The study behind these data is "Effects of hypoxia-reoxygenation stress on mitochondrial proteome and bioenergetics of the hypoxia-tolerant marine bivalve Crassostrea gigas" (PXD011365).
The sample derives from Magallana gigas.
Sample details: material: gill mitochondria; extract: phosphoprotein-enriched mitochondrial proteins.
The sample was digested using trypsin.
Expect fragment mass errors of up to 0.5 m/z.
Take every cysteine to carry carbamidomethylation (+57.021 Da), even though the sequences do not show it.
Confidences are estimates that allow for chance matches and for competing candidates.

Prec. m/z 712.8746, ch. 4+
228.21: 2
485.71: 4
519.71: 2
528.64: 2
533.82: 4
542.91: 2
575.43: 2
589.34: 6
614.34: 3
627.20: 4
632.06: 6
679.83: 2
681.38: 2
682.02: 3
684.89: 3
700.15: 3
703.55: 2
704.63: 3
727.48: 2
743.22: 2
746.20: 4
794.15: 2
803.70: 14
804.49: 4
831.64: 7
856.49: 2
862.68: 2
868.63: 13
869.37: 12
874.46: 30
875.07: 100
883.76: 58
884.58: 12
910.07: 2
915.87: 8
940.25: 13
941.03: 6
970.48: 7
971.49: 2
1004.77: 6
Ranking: {"NIEKELNELCDEVISLLDNHLLPK": 0.99}
Molecular formula: C124H206N32O42S
Theoretical neutral mass: 2847.4688 Da
Neutral mass: 2847.469 Da
Order not fixed by the main ion series: N1-E5, L6-N7, E12-V13, S15-L22, P23-K24
Identified fragments: [(575.43, "y10 2+"), (632.06, "y11 2+ +I"), (746.20, "y13 2+ +EV"), (803.70, "y14 2+ +D"), (883.76, "y15 2+ +C"), (940.25, "y16 2+ +L"), (627.20, "y16 3+"), (1004.77, "y17 2+ +E"), (614.34, "b5"), (970.48, "b8 +LNE"), (485.71, "b8 2+"), (869.37, "b22 3+"), (868.63, "y22-H2O 3+"), (874.46, "y22 3+ or y15-H2O 2+"), (971.49, "b8 iso1")]